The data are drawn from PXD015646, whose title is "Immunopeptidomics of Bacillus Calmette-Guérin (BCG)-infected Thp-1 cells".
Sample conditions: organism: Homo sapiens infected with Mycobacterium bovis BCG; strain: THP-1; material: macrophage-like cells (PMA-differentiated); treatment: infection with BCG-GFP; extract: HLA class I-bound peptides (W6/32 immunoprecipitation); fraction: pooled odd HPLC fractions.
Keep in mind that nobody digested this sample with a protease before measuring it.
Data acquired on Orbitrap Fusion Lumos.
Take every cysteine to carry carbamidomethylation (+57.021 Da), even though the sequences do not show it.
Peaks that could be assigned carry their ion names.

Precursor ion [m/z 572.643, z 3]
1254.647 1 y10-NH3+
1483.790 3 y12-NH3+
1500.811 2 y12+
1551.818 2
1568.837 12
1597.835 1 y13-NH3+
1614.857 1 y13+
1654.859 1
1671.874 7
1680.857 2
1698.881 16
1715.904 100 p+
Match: TNTKGKRRGTRYMF - tentative
Observed mass: 1714.907 Da